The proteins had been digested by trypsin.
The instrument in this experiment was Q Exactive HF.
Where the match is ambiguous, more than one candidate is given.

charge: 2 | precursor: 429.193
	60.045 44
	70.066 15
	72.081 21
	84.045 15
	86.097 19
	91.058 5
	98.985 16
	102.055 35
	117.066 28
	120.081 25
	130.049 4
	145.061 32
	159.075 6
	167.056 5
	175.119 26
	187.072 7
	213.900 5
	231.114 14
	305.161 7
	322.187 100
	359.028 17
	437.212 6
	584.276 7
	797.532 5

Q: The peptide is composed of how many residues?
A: The peptide is 7 residues long.

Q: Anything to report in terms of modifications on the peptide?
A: Negative.

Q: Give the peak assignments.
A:
322.187 → y2
60.045 → a1
102.055 → immonium E
145.061 → b2
117.066 → a2
175.119 → y1
120.081 → immonium F
84.045 → immonium E-H2O
187.072 → internal GE
305.161 → y2-NH3
584.276 → y4
437.212 → y3
159.075 → internal GE-CO

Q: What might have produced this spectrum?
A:
#1 SGEFDFR | 99%

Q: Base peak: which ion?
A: m/z 322.187 is due to y2, that is, the last 2 residues (FR), charge 1+.